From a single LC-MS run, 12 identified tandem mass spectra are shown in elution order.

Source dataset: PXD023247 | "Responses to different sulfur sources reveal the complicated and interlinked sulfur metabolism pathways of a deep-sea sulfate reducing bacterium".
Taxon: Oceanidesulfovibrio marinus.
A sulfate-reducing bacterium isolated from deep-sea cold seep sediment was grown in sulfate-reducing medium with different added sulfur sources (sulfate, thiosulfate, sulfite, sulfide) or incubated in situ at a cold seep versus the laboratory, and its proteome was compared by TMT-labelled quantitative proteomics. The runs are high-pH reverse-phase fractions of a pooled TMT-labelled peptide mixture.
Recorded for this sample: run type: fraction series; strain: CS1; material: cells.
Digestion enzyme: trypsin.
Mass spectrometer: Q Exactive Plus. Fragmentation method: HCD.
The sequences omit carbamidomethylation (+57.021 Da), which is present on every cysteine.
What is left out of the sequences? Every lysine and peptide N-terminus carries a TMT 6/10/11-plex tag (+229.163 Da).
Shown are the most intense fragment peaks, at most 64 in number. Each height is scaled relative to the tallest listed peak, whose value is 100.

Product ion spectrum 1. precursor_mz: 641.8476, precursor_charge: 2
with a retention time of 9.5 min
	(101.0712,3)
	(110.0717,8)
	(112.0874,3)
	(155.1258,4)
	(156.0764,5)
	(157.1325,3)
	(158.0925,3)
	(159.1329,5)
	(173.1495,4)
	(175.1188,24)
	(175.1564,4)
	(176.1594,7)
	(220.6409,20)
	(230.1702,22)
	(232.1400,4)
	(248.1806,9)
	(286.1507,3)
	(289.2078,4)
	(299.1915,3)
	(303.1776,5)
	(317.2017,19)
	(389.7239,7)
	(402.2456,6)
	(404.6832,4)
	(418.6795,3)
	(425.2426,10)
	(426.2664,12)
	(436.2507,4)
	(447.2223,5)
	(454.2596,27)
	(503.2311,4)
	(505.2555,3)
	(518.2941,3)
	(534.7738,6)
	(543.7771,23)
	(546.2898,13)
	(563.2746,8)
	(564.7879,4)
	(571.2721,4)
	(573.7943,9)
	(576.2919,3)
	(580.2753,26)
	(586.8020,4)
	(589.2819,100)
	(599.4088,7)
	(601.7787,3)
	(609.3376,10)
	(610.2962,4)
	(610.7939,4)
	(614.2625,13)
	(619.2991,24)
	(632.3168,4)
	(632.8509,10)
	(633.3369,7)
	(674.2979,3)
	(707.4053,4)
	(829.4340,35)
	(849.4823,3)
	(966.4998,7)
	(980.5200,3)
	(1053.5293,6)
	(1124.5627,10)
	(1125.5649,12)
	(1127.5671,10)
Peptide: SHPGVAAMQR - 99%
Monoisotopic mass: 1281.6815 Da
Neutral mass: 1281.681 Da
Marked peaks: 101.0712 immonium Q, 110.0717 immonium H, 112.0874 immonium R-NH3, 158.0925 y_1-NH3, 175.1188 y_1, 230.1702 tag ion, 286.1507 y_2-NH3, 289.2078 a_1, 303.1776 y_2, 317.2017 b_1, 389.7239 b_6++, 425.2426 b_7++, 426.2664 a_2, 436.2507 b_2-H2O, 454.2596 b_2, 505.2555 y_4, 576.2919 y_5, 633.3369 parent-NH3++, 707.4053 b_5, 829.4340 y_8, 849.4823 b_7, 966.4998 y_9, 980.5200 b_8

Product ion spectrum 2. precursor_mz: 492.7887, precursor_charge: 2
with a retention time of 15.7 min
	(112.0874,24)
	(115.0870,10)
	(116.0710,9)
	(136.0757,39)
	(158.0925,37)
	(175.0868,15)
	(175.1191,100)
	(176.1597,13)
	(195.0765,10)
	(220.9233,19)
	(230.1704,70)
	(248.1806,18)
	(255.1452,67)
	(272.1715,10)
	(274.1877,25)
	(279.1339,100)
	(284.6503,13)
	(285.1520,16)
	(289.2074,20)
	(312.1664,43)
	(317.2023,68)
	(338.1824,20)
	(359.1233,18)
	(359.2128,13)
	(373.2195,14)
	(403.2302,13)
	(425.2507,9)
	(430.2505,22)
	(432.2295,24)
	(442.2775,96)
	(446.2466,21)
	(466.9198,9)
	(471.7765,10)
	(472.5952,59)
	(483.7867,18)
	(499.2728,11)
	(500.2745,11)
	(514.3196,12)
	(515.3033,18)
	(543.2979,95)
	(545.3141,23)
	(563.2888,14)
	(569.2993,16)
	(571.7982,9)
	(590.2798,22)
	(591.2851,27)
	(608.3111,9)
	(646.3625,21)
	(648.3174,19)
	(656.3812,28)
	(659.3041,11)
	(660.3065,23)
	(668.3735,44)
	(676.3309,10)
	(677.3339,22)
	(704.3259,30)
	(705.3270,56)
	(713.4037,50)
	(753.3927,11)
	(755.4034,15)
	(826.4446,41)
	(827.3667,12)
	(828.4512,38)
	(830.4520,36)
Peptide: SPELGPR - 98%
Monoisotopic mass: 983.5603 Da
Neutral mass: 983.563 Da
Marked peaks: 112.0874 immonium R-NH3, 158.0925 y_1-NH3, 175.1191 y_1, 230.1704 tag ion, 255.1452 y_2-NH3, 272.1715 y_2, 289.2074 a_1, 312.1664 y_3-NH3, 317.2023 b_1, 425.2507 y_4-NH3, 442.2775 y_4, 483.7867 parent-H2O++, 515.3033 a_3, 543.2979 b_3, 656.3812 b_4, 668.3735 y_6, 713.4037 b_5

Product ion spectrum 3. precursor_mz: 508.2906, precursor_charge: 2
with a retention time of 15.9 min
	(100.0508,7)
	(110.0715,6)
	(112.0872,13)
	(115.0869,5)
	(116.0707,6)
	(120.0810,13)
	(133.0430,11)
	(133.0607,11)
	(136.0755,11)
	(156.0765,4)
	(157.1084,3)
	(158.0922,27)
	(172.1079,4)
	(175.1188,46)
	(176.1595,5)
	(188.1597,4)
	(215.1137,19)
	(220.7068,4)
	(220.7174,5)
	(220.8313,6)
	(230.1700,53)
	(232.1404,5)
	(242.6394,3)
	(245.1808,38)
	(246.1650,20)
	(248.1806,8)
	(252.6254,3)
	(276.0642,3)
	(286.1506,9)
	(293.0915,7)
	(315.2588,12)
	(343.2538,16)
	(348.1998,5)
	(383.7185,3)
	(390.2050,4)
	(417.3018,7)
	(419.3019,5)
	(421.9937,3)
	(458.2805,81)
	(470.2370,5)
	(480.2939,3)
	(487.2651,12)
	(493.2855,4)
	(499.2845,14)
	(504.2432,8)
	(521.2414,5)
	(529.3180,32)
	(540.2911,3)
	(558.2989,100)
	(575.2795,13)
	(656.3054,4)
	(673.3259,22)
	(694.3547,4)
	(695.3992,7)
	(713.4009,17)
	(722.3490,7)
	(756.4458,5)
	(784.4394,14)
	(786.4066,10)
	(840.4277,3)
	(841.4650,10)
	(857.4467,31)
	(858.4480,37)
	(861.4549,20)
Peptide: LDAPSAGR - 99%
Monoisotopic mass: 1014.5661 Da
Neutral mass: 1014.567 Da
Marked peaks: 112.0872 immonium R-NH3, 157.1084 y_1-H2O, 158.0922 y_1-NH3, 175.1188 y_1, 215.1137 y_2-NH3, 230.1700 tag ion, 232.1404 y_2, 286.1506 y_3-NH3, 315.2588 a_1, 343.2538 b_1, 390.2050 y_4, 458.2805 b_2, 470.2370 y_5-NH3, 487.2651 y_5, 499.2845 parent-H2O++, 529.3180 b_3, 540.2911 y_6-H2O, 558.2989 y_6, 656.3054 y_7-NH3, 673.3259 y_7, 713.4009 b_5, 756.4458 a_6, 784.4394 b_6, 841.4650 b_7

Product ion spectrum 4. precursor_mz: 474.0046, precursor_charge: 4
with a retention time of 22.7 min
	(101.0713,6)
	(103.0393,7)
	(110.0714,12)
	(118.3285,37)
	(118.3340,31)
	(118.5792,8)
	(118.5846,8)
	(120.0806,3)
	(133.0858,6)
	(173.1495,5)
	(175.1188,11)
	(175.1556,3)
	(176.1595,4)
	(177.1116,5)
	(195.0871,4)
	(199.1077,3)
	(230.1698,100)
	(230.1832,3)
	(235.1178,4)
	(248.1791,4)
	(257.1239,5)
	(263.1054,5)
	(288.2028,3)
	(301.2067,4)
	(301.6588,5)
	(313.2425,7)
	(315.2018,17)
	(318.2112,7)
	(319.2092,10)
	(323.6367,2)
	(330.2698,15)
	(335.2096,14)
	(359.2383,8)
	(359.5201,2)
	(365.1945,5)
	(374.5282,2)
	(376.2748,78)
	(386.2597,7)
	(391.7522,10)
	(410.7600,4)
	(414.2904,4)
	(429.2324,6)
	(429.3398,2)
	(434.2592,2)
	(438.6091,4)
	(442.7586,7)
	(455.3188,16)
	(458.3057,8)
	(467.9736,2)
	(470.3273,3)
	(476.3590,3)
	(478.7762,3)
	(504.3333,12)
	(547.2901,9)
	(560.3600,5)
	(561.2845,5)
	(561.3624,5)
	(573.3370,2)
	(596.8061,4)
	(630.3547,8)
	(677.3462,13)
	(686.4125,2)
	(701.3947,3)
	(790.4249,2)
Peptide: AFNDIHGHAAGDVALR - 90%
Monoisotopic mass: 1891.9856 Da
Neutral mass: 1891.989 Da
Marked peaks: 110.0714 immonium H, 120.0806 immonium F, 175.1188 y_1, 230.1698 tag ion, 288.2028 y_2, 301.2067 b_1, 359.2383 y_3, 374.5282 b_8+++, 458.3057 y_4, 561.2845 b_8++, 573.3370 y_5, 596.8061 b_9++, 630.3547 y_6, 677.3462 b_4, 701.3947 y_7, 790.4249 b_5

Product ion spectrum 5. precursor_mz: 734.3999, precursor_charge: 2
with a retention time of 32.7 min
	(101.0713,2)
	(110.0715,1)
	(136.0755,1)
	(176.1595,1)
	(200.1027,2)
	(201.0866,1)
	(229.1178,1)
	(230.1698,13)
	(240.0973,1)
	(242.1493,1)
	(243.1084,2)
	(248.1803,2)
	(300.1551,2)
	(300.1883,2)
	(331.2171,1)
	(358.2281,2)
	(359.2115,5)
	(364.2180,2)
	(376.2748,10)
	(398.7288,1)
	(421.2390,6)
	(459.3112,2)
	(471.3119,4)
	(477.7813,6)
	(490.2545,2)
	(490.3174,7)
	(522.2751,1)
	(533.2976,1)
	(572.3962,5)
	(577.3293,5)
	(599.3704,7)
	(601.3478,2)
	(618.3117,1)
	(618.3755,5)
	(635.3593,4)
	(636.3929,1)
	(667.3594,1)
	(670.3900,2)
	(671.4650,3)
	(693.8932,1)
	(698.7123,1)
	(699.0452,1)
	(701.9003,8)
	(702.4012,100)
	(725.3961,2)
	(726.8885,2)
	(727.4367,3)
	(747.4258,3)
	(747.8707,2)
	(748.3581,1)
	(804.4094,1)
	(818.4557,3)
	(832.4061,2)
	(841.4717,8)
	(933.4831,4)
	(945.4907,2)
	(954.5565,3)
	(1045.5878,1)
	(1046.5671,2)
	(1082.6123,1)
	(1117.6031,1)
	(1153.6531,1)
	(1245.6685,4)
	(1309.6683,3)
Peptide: EMQDVLM[Oxidation]K - 90%
Monoisotopic mass: 1466.7879 Da
Source protein: DUF169 domain-containing protein (DQK91_10965, A0A6P1ZIZ5)
Protein's organism: Oceanidesulfovibrio marinus
Neutral mass: 1466.785 Da
Marked peaks: 101.0713 immonium Q, 230.1698 tag ion, 331.2171 a_1, 359.2115 b_1, 376.2748 y_1, 459.3112 y_2-CH4SO, 490.2545 b_2, 572.3962 y_3-CH4SO, 618.3117 b_3, 636.3929 y_3, 671.4650 y_4-CH4SO, 702.4012 parent-CH4SO++, 725.3961 parent-H2O++, 804.4094 a_5, 832.4061 b_5, 945.4907 b_6, 1045.5878 y_7-CH4SO

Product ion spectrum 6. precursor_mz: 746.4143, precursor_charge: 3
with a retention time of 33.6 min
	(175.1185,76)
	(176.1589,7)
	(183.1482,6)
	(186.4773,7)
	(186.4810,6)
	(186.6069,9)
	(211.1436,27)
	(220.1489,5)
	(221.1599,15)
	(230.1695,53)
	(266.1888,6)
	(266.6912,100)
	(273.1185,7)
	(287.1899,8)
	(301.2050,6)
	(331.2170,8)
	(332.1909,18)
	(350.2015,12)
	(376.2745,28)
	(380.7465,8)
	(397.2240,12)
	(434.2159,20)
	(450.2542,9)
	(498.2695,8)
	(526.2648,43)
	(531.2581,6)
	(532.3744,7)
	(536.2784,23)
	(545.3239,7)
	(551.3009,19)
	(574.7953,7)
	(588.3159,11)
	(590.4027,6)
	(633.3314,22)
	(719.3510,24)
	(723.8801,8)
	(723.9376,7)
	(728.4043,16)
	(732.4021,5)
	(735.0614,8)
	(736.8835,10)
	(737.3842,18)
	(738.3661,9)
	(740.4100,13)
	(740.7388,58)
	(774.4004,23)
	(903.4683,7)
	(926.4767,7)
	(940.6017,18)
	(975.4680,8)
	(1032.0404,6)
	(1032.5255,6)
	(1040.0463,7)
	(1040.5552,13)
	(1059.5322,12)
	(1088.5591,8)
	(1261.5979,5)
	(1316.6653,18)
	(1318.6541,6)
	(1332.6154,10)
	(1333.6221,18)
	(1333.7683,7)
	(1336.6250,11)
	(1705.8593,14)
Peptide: RYNIENELSELDKR - 90%
Monoisotopic mass: 2236.2217 Da
Source protein: ATP synthase subunit b (atpF, A0A6P1ZK30)
Protein's organism: Oceanidesulfovibrio marinus
Neutral mass: 2236.221 Da
Marked peaks: 175.1185 y_1, 230.1695 tag ion, 266.6912 y_2++, 332.1909 b_3++, 380.7465 y_4++, 532.3744 y_2, 545.3239 y_7++, 574.7953 b_7++, 740.4100 parent-H2O+++, 740.7388 parent-NH3+++, 926.4767 y_13++, 1705.8593 b_12
Likely also present: GQMIDIGDVCR, charge 2, m/z 746.88; its peaks: 434.2159 y_3, 719.3510 y_6, 774.4004 b_5, 1059.5322 b_8

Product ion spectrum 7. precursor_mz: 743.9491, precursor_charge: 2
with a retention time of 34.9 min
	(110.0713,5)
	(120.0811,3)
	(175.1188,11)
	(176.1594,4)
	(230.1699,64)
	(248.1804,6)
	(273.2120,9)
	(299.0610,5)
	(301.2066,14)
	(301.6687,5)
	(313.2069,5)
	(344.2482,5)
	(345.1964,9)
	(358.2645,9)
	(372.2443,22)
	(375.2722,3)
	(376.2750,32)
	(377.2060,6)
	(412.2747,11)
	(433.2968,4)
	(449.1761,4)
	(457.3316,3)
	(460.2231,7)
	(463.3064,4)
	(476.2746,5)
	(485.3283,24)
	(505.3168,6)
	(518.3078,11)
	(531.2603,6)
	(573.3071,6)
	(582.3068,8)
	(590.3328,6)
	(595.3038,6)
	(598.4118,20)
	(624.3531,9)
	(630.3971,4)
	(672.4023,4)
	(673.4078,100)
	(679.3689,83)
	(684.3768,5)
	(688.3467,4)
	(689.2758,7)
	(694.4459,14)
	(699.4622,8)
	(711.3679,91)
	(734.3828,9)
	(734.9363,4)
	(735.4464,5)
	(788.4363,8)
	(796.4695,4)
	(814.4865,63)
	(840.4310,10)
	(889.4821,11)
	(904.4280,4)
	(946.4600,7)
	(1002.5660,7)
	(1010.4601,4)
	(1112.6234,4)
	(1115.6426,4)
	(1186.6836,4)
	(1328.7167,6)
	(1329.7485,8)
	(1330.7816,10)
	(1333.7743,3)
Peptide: AALLTDPAEK - 99%
Monoisotopic mass: 1485.8808 Da
Source protein: Pyridoxamine 5'-phosphate oxidase family protein (E8L03_11725, A0ABX6NHM3)
Protein's organism: Oceanidesulfovibrio marinus
Neutral mass: 1485.884 Da
Marked peaks: 230.1699 tag ion, 273.2120 a_1, 301.2066 b_1, 344.2482 a_2, 358.2645 y_1-H2O, 372.2443 b_2, 376.2750 y_1, 457.3316 a_3, 485.3283 b_3, 505.3168 y_2, 598.4118 b_4, 673.4078 y_4, 699.4622 b_5, 734.9363 parent-H2O++, 788.4363 y_5, 796.4695 b_6-H2O, 814.4865 b_6, 889.4821 y_6, 1002.5660 y_7, 1115.6426 y_8, 1186.6836 y_9

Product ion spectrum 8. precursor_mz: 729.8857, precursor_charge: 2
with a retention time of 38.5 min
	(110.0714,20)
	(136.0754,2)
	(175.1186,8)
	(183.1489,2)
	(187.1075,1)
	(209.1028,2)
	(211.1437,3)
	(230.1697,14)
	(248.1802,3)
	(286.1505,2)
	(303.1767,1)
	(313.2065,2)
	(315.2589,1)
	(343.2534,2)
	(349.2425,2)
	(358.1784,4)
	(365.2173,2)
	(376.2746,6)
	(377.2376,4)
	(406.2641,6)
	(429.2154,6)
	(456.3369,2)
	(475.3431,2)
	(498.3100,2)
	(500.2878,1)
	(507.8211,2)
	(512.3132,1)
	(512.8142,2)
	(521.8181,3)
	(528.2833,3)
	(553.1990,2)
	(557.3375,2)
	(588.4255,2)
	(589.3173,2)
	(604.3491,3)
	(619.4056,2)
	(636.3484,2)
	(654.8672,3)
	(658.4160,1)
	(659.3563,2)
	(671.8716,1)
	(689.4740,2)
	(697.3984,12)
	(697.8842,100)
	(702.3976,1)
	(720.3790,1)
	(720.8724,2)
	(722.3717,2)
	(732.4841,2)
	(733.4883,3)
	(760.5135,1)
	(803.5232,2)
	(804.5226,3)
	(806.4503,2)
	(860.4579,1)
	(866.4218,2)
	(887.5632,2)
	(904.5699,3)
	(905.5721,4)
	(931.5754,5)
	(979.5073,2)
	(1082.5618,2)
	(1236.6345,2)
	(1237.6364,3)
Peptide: M[Oxidation]FEYNLIQR - 90%
Monoisotopic mass: 1457.7540 Da
Neutral mass: 1457.757 Da
Marked peaks: 136.0754 immonium Y, 175.1186 y_1, 230.1697 tag ion, 286.1505 y_2-NH3, 303.1767 y_2, 512.3132 y_4-NH3, 589.3173 b_3-CH4SO, 697.8842 parent-CH4SO++, 720.8724 parent-H2O++, 806.4503 y_6, 866.4218 b_5-CH4SO, 979.5073 b_6-CH4SO, 1082.5618 y_8

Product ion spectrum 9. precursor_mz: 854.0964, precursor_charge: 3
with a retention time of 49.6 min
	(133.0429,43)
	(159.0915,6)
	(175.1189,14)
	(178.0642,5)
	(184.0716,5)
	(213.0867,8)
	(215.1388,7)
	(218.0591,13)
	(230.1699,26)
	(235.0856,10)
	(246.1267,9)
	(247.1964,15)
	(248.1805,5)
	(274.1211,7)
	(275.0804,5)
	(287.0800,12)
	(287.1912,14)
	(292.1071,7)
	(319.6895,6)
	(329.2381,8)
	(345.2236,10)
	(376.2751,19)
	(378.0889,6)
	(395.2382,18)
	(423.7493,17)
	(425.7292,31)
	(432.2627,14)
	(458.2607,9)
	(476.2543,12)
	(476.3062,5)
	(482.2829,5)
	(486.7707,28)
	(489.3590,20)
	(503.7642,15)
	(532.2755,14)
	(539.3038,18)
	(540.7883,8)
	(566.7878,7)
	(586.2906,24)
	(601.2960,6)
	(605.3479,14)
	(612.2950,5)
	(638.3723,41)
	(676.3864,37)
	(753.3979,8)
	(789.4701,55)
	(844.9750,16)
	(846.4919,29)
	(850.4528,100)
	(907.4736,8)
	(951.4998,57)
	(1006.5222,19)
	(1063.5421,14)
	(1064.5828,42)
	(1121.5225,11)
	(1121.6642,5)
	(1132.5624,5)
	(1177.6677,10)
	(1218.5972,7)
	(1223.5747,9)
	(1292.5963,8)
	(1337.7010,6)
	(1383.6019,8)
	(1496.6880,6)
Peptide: VFEALGCGCCLLTPDVGHGLR - 99%
Monoisotopic mass: 2559.2599 Da
Source protein: Glycosyltransferase family 1 protein (E8L03_01320, A0ABX6NC37)
Protein's organism: Oceanidesulfovibrio marinus
Neutral mass: 2559.267 Da
Marked peaks: 133.0429 immonium C(cam), 175.1189 y_1, 213.0867 internal PD, 215.1388 internal LT, 218.0591 internal GC, 230.1699 tag ion, 246.1267 internal CL-CO, 274.1211 internal CL, 275.0804 internal GCG, 319.6895 y_6++, 329.2381 b_1, 345.2236 y_3, 378.0889 internal CGC, 425.7292 y_8++, 476.2543 y_9++, 476.3062 b_2, 482.2829 y_4, 539.3038 y_5, 605.3479 b_3, 638.3723 y_6, 676.3864 b_4, 753.3979 y_7, 789.4701 b_5, 846.4919 b_6, 850.4528 y_8, 951.4998 y_9, 1006.5222 b_7, 1063.5421 b_8, 1064.5828 y_10, 1177.6677 y_11, 1223.5747 b_9, 1337.7010 y_12, 1383.6019 b_10, 1496.6880 b_11

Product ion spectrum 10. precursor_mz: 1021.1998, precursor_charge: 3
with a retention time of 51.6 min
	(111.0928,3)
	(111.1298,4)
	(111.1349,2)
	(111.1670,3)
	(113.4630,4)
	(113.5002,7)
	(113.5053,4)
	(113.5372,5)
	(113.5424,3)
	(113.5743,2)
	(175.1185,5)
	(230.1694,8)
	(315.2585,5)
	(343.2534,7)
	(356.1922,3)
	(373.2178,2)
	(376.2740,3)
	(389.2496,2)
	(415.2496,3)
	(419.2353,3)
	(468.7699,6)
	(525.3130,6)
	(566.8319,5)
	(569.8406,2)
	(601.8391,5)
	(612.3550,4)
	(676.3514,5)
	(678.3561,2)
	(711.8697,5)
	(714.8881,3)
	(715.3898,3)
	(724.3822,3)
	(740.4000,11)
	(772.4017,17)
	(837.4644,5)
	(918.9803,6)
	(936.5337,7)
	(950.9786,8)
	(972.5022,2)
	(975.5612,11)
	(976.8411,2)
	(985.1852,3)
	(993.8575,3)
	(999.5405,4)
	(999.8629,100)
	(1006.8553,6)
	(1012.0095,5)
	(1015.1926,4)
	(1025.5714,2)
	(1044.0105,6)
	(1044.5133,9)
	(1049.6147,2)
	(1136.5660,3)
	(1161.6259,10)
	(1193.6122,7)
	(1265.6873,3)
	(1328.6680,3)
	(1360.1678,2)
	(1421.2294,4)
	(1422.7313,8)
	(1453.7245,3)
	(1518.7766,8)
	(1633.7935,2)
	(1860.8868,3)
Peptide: LM[Oxidation]ADVVTARPEDLEDADAIIFGTPTR - 90%
Monoisotopic mass: 3060.5641 Da
Neutral mass: 3060.578 Da
Marked peaks: 175.1185 y_1, 230.1694 tag ion, 315.2585 a_1, 343.2534 b_1, 356.1922 y_3-NH3, 373.2178 y_3, 601.8391 b_9++, 612.3550 b_4-CH4SO, 676.3514 b_4, 678.3561 y_6, 714.8881 b_11++, 715.3898 b_11++ iso1, 772.4017 b_12++, 950.9786 b_15++, 975.5612 y_9, 999.8629 parent-CH4SO+++, 1015.1926 parent-H2O+++, 1044.0105 b_17++, 1044.5133 b_17++ iso1, 1161.6259 y_11, 1193.6122 y_22++, 1360.1678 y_25++, 1518.7766 y_14, 1633.7935 y_15
Likely also present: ANPPDIVITDIIM[Oxidation]PGQDGVETIHTIR, charge 3, m/z 1020.89; its peaks: 389.2496 y_3, 415.2496 b_2, 724.3822 b_5, 837.4644 b_6, 936.5337 b_7, 1025.5714 y_9, 1049.6147 b_8, 1265.6873 b_10, 1422.7313 y_13

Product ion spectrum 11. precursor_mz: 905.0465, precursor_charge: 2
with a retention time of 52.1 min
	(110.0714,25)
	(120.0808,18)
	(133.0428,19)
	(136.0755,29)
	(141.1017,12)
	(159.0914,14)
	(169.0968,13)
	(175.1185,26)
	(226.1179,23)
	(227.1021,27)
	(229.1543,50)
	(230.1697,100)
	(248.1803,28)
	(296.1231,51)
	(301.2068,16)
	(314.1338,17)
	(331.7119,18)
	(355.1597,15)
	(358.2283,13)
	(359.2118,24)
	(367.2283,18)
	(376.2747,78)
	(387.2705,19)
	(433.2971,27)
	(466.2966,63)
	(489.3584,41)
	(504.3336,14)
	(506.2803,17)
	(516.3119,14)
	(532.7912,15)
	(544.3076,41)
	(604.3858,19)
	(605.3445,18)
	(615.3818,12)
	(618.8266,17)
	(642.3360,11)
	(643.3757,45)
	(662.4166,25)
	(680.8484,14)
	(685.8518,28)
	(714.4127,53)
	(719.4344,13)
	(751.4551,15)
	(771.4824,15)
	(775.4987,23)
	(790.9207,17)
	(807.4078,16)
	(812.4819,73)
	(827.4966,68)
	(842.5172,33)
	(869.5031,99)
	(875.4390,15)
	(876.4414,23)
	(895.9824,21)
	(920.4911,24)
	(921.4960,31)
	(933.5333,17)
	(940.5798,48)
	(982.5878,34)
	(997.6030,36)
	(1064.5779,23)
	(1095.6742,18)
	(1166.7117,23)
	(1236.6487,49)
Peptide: AGWVALLGPPNAGK - 99%
Monoisotopic mass: 1808.0714 Da
Source protein: GTPase Era (era, A0A6P1ZP37)
Protein's organism: Oceanidesulfovibrio marinus
Neutral mass: 1808.078 Da
Marked peaks: 159.0914 immonium W, 230.1697 tag ion, 301.2068 b_1, 358.2283 b_2, 376.2747 y_1, 433.2971 y_2, 504.3336 y_3, 516.3119 a_3, 544.3076 b_3, 615.3818 a_4, 643.3757 b_4, 714.4127 b_5, 812.4819 y_6, 827.4966 b_6, 869.5031 y_7, 940.5798 b_7, 982.5878 y_8, 997.6030 b_8, 1095.6742 y_9, 1166.7117 y_10

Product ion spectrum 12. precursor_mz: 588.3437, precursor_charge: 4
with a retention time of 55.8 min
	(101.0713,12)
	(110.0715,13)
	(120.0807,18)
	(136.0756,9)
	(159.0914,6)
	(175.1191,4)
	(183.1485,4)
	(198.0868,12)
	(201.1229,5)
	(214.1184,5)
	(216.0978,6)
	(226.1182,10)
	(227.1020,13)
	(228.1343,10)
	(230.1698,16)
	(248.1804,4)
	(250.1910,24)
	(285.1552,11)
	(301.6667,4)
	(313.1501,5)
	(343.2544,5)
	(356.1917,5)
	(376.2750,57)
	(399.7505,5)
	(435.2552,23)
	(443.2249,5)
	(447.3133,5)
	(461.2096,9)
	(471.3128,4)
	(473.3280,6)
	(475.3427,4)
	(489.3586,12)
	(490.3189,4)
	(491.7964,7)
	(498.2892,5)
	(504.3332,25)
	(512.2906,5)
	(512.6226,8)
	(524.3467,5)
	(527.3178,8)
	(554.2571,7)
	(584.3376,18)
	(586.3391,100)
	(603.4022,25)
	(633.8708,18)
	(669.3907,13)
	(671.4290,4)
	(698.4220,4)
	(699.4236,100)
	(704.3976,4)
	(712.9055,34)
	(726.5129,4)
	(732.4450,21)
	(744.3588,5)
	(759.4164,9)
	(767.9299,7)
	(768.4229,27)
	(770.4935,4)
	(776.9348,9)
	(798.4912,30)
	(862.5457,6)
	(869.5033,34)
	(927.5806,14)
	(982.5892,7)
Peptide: LGADIVQSAVNAIHEVQK - 99%
Monoisotopic mass: 2349.3422 Da
Neutral mass: 2349.346 Da
Marked peaks: 101.0713 immonium Q, 110.0715 immonium H, 198.0868 internal QS-H2O, 214.1184 internal VN, 216.0978 internal QS, 228.1343 internal VQ, 230.1698 tag ion, 285.1552 internal AVN, 343.2544 b_1, 356.1917 internal AVNA, 376.2750 y_1, 435.2552 y_5++, 471.3128 b_3, 491.7964 y_6++, 504.3332 y_2, 527.3178 y_7++, 584.3376 y_8++, 586.3391 b_4, 603.4022 y_3, 633.8708 y_9++, 669.3907 y_10++, 671.4290 a_5, 699.4236 b_5, 704.3976 y_11-NH3++, 712.9055 y_11++, 732.4450 y_4, 767.9299 y_12-H2O++, 768.4229 y_12-NH3++, 770.4935 a_6, 776.9348 y_12++, 798.4912 b_6, 869.5033 y_5, 982.5892 y_6